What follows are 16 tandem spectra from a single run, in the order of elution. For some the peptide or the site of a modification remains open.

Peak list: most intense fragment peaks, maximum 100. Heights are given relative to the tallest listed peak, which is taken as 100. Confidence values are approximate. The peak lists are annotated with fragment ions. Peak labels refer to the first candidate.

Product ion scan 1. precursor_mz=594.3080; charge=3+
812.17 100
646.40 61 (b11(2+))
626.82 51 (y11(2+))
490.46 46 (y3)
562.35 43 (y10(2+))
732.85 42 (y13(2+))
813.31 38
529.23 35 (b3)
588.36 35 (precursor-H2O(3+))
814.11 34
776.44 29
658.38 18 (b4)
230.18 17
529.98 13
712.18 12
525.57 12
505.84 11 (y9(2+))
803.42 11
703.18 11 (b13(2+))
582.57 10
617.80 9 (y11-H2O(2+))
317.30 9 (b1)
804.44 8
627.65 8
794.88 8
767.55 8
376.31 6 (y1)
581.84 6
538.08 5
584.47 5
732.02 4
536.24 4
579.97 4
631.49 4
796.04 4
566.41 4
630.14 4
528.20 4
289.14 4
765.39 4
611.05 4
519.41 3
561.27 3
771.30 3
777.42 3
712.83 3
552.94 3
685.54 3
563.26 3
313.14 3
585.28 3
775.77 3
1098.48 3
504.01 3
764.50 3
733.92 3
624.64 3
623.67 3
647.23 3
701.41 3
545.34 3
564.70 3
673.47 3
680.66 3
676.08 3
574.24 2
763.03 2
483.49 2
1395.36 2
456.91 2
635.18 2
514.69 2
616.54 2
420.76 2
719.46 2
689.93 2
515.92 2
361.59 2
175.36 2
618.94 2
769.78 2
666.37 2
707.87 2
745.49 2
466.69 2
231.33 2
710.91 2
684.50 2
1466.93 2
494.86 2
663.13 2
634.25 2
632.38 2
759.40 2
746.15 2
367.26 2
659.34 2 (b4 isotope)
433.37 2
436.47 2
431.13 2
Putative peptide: [+229.1629]-SPDELPATGGDGGK[+229.1629] with a sodium ion in place of a proton (+21.982 Da) (unlocalised), probability 0.90

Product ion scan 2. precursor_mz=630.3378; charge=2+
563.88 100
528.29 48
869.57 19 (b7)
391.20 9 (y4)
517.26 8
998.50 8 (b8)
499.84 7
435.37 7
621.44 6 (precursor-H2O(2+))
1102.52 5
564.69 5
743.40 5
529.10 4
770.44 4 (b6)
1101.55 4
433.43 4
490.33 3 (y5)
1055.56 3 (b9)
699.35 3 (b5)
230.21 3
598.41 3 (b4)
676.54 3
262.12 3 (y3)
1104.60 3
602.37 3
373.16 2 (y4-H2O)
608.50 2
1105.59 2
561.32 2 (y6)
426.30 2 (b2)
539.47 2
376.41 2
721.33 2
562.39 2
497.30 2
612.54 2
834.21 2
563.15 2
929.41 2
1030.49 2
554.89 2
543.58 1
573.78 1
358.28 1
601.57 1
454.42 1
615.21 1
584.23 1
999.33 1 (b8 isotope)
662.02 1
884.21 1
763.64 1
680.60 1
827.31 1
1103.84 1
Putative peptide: [+229.1629]-PVATTAVEGAD, probability 0.99

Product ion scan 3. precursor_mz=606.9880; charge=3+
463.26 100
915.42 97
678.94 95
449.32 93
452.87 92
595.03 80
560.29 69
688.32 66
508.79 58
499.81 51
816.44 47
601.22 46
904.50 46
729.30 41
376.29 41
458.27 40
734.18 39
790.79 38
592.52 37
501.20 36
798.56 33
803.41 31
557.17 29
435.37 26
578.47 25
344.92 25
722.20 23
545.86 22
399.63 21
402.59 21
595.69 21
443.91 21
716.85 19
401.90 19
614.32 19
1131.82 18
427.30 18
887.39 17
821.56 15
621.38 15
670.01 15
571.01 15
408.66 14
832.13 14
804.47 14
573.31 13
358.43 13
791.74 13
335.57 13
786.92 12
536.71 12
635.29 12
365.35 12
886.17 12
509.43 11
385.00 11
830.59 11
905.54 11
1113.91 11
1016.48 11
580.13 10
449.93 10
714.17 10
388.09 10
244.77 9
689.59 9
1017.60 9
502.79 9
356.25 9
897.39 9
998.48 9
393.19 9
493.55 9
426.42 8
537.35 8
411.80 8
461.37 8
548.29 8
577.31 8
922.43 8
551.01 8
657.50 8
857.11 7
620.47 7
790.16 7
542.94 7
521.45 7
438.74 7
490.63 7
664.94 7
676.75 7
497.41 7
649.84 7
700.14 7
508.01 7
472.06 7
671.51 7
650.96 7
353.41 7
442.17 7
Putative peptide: unassigned

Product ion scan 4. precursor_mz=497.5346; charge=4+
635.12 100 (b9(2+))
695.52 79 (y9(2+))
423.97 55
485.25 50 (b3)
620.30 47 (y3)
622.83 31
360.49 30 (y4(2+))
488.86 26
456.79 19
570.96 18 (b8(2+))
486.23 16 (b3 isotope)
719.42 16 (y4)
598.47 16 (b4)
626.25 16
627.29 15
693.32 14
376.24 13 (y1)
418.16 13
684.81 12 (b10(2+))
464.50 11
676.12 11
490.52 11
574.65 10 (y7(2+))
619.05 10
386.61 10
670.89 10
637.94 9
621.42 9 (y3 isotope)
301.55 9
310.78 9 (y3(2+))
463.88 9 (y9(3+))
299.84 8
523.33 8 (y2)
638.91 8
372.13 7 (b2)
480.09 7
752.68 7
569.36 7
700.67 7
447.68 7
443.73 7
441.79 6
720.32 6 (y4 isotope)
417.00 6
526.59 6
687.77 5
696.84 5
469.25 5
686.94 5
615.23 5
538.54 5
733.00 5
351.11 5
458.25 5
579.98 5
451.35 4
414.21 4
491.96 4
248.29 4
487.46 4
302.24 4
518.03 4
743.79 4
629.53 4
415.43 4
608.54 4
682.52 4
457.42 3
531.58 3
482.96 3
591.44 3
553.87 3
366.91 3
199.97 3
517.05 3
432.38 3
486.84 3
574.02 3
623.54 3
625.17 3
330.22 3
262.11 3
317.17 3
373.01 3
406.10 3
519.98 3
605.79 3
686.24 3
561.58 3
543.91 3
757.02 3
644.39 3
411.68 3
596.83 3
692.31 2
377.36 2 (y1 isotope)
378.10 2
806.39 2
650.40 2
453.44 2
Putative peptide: [+229.1629]-AALLNQHYQVN[-17.0265]FK[+229.1629], probability 0.90

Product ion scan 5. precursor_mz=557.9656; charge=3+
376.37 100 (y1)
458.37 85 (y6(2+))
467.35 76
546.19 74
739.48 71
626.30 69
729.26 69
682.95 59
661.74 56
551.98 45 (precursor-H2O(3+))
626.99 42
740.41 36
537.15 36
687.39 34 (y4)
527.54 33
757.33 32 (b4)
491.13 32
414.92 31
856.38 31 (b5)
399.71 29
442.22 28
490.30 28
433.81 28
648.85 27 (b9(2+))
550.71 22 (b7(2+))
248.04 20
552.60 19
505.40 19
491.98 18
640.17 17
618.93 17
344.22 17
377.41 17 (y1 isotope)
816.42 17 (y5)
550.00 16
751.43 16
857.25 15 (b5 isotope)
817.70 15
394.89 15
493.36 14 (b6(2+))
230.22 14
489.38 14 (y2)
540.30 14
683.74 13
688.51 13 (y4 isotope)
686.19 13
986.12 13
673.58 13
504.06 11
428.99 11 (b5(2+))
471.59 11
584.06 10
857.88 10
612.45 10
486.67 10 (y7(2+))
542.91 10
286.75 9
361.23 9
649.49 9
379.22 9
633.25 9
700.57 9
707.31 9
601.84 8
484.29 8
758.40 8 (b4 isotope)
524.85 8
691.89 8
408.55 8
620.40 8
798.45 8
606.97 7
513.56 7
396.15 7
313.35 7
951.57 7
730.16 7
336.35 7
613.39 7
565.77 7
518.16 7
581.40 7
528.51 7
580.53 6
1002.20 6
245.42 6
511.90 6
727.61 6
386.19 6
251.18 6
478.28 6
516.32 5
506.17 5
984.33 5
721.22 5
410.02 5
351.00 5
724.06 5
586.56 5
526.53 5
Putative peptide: [+229.1629]-YC[+57.0215]FGVEDT[-18.0106]LK[+229.1629], probability 0.85; something unlisted, probability 0.15

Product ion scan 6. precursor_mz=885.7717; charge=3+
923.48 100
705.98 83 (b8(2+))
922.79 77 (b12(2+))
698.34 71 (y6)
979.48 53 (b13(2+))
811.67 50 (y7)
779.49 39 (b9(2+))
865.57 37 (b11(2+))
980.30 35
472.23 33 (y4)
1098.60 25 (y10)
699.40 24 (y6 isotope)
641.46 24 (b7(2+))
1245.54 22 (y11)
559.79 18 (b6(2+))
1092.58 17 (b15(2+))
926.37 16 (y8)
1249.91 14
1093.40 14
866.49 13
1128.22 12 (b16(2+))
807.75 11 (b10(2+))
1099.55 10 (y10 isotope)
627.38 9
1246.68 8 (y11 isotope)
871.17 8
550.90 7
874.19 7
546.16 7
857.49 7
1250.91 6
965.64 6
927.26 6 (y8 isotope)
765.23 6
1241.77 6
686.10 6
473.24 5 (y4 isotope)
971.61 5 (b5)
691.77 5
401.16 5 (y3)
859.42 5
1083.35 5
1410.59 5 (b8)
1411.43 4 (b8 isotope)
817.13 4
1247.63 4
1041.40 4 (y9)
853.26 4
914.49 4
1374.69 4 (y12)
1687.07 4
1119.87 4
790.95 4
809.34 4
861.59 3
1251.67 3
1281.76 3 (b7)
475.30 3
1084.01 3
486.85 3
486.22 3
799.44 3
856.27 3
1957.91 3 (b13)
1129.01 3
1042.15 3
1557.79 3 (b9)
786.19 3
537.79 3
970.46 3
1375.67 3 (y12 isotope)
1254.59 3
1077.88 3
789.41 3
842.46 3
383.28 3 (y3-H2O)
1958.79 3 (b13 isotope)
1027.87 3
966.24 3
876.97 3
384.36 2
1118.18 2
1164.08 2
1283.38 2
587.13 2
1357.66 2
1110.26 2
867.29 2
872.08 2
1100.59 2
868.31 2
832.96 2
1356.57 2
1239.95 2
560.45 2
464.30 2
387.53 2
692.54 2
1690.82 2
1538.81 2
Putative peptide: [+229.1629]-K[+229.1629]EDGT[-18.0106]FYEFGDDIPEAPER, probability 0.55; [+229.1629]-K[+229.1629]ED[-18.0106]GTFYEFGDDIPEAPER, probability 0.30
Positional isomers that this scan does not fully resolve.

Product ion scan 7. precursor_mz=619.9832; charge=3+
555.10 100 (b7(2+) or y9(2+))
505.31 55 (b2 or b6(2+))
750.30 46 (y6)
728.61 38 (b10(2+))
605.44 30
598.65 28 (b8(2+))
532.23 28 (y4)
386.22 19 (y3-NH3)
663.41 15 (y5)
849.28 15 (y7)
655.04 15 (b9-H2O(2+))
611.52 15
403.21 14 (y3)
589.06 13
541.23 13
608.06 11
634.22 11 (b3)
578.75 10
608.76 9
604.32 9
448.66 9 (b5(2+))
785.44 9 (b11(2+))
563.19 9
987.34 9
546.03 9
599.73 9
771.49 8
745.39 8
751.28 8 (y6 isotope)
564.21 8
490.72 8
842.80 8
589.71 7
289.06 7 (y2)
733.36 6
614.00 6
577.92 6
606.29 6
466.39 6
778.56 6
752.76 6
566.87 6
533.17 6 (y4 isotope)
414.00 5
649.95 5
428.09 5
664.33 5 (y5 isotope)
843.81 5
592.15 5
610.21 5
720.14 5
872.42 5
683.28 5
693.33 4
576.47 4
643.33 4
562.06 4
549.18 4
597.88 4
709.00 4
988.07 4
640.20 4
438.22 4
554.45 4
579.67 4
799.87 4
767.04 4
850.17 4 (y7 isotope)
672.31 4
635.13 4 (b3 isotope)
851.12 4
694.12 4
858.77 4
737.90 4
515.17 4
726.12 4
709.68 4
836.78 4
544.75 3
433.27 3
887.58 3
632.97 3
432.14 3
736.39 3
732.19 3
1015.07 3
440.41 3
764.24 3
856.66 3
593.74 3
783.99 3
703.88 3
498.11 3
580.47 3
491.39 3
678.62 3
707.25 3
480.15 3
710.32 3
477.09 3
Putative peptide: K[+229.1629]FEDFLVSMENNR, probability 0.98

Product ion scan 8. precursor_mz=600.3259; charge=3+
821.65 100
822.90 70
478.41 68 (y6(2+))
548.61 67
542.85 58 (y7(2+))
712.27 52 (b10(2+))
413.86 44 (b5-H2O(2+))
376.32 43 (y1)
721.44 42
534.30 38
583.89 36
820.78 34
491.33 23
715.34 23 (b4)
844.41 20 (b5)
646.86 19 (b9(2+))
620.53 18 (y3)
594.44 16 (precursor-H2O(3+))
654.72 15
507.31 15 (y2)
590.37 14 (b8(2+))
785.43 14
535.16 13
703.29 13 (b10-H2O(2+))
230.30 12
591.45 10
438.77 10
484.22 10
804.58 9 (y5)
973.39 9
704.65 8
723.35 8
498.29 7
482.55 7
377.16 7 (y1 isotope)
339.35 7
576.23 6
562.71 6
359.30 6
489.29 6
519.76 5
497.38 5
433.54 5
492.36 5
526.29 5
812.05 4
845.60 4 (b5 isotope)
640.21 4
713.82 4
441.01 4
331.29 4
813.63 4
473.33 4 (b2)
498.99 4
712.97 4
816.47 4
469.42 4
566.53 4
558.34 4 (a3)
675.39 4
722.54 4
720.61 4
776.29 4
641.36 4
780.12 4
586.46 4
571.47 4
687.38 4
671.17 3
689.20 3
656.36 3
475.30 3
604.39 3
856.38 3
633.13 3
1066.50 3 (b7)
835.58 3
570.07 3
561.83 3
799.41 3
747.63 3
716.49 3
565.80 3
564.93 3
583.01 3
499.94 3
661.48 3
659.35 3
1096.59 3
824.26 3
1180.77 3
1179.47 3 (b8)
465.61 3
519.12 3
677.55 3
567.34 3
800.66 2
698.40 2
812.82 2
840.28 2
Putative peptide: [+229.1629]-ENLEEEAIIMK[+229.1629] + a sodium ion in place of a proton (+21.982 Da) (site open), probability 0.90

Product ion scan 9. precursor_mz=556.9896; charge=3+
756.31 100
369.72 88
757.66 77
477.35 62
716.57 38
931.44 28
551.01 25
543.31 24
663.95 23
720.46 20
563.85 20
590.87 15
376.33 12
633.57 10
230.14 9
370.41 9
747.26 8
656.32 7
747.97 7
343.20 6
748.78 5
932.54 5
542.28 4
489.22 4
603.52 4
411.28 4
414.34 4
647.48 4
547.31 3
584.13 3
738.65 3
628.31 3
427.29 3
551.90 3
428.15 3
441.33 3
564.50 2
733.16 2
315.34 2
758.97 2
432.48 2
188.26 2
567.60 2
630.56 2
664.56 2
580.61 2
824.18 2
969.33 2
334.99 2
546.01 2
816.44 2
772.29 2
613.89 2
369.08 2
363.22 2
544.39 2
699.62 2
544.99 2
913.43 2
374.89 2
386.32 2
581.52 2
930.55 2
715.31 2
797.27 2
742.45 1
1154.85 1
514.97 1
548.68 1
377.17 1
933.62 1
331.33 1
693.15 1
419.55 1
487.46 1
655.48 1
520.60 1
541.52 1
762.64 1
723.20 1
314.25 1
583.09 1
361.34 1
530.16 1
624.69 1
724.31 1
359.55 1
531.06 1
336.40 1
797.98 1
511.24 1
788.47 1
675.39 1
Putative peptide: no peptide assigned

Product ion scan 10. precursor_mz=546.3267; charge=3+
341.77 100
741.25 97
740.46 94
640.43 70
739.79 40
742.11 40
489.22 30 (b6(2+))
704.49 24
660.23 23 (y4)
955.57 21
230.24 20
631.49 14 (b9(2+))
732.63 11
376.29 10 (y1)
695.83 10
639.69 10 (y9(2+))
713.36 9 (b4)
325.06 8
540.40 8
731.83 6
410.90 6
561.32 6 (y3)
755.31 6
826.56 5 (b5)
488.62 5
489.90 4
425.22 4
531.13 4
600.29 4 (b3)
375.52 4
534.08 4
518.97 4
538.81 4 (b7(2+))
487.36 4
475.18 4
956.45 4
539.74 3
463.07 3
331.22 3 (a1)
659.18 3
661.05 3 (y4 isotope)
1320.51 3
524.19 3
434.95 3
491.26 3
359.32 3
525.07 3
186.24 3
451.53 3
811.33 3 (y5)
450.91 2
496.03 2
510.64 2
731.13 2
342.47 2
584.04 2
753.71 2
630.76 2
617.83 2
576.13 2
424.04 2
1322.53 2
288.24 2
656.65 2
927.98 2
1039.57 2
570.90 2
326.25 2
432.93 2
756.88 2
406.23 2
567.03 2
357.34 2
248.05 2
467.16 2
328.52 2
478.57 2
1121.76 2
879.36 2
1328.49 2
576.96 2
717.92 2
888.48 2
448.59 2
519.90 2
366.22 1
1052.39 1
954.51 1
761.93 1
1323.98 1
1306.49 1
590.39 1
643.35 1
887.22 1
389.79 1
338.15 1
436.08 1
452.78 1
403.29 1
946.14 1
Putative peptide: [+229.1629]-EQLLIEVGQK[+229.1629] with a sodium ion in place of a proton (+21.982 Da); the site is not settled, probability 0.40; something unlisted, probability 0.60

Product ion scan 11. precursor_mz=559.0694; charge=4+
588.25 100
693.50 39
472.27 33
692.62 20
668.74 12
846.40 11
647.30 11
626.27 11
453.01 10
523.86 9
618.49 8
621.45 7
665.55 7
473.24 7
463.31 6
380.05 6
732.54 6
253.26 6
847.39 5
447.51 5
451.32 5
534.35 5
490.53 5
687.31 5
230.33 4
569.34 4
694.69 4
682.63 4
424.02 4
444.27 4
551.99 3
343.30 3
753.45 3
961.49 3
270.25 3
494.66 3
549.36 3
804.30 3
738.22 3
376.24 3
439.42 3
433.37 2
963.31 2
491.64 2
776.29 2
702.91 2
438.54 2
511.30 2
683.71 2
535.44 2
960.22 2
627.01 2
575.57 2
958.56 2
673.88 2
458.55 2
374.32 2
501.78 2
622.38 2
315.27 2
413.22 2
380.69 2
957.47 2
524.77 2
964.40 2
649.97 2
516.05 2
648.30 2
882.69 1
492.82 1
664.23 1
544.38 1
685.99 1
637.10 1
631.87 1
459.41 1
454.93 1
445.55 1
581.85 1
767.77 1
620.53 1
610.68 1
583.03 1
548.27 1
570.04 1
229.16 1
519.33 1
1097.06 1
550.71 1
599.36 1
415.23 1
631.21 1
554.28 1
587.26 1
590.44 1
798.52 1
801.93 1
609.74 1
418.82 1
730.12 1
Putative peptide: unidentified

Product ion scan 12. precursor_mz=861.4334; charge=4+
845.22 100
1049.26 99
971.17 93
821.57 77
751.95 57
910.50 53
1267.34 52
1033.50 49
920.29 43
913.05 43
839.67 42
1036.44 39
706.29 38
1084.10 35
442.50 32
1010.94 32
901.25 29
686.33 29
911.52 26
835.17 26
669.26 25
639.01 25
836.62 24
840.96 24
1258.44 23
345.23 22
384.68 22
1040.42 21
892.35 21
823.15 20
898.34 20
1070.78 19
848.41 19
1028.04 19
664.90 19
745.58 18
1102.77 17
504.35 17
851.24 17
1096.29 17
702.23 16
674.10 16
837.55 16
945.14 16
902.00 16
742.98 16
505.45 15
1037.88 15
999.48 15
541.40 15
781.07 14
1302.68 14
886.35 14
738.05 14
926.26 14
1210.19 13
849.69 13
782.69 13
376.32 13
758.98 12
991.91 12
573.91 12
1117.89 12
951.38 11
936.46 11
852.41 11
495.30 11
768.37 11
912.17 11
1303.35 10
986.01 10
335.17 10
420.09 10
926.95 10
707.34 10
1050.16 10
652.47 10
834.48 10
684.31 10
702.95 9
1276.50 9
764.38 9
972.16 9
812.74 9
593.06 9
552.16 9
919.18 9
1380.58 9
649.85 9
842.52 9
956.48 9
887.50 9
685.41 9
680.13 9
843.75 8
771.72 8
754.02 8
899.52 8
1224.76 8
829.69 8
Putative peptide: unknown

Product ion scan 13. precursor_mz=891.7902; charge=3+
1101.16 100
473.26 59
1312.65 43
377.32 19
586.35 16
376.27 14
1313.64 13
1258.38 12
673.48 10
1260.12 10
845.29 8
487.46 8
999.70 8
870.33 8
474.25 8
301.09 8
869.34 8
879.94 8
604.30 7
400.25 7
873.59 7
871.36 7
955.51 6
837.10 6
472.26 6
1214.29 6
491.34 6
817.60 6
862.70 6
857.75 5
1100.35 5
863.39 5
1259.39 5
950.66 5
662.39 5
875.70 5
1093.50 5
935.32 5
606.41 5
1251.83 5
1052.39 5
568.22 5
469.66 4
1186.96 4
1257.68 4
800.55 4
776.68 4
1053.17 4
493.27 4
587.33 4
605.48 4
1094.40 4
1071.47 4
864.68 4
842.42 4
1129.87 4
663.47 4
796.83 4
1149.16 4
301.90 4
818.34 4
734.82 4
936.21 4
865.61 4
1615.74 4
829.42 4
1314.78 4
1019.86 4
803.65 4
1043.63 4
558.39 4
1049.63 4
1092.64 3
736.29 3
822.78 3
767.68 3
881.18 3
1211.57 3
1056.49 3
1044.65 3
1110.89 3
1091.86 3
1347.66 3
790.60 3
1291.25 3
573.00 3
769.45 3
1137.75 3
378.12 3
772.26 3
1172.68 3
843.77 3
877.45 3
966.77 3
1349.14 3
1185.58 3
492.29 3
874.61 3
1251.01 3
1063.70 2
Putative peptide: unidentified

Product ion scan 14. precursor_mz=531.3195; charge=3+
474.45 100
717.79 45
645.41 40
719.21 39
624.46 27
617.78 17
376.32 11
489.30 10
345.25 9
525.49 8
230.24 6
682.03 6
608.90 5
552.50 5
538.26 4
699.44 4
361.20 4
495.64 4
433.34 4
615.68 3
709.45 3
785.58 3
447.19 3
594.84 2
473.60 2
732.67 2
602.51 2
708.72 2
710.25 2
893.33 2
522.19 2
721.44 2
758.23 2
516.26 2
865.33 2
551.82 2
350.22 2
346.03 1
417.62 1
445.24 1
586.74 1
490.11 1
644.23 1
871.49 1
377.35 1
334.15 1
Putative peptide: no peptide assigned

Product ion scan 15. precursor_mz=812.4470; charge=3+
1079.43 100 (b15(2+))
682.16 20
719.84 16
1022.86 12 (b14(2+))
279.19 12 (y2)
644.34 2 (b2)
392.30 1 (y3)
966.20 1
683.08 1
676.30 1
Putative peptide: [+229.1629]-K[+229.1629]GQVLSVC[+57.0215]VEEENIIPY, probability 0.90

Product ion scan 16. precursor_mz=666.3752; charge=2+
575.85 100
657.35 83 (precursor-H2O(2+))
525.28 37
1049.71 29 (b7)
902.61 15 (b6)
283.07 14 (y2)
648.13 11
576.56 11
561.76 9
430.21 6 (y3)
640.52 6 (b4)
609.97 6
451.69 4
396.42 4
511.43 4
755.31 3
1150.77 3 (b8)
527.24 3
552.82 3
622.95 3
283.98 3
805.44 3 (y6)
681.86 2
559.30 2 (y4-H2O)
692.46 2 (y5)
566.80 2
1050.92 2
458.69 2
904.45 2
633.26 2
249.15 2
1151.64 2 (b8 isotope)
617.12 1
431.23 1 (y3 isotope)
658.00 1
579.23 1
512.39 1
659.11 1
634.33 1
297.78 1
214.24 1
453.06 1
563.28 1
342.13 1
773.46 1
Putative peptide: [+229.1629]-VVVLDFFTY, probability 0.99

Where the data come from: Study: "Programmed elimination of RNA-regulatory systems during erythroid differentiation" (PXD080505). Species in the dataset: Homo sapiens and Mus musculus. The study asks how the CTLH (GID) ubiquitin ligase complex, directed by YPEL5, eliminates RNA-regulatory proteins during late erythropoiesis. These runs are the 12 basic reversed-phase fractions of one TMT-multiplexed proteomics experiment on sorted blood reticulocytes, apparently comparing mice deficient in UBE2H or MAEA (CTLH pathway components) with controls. Experimental condition: material: sorted blood reticulocytes; method: TMT multiplexed, SPS-MS3 with FAIMS; fraction: BPRP fraction 07. The protease here was trypsin. The method of fragmentation was CID. Fragments were measured at unit resolution, so match them within 0.5 m/z.